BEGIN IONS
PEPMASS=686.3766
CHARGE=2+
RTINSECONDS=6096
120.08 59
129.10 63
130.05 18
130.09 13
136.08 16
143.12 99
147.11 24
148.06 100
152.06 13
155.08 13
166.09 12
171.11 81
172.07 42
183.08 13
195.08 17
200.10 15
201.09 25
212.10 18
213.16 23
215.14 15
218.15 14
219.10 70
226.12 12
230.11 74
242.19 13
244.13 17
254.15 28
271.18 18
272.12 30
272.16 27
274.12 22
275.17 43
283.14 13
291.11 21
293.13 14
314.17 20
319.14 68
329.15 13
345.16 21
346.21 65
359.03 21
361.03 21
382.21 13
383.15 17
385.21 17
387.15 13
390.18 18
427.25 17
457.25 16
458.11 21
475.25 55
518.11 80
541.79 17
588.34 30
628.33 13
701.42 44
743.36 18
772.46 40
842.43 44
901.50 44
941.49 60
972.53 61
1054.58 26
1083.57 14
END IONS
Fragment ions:
a2	143.12
b2	171.11
y4	346.21
y1-H2O	129.10
y10	972.53
y5	475.25
y9	901.50
y7	701.42
y3	275.17
y8	772.46
y6	588.34
int. AEA	272.12
b3-H2O	254.15
b3	272.16
y1	147.11
int. EAL	314.17
y11-H2O²⁺	541.79
int. EALL	427.25
int. AEAL	385.21
int. AGA	200.10
y11-NH3	1083.57
y2	218.15
int. QAE	329.15
b4-H2O	382.21
y1-NH3	130.09
Candidate: GLTQAEALLEAGAK
P(correct): 99%
Also possible: -
Mods: none | Elemental formula: C59H102N16O21 | Precursor mass error: -1.4 ppm | Precursor neutral mass: 1370.739 Da | Order not fixed by the main ion series: G1-L2

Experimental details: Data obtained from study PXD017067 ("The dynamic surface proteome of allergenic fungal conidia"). Recorded for this sample: strain: CEA10; material: resting conidia. The protease used was trypsin. The instrument was Q Exactive.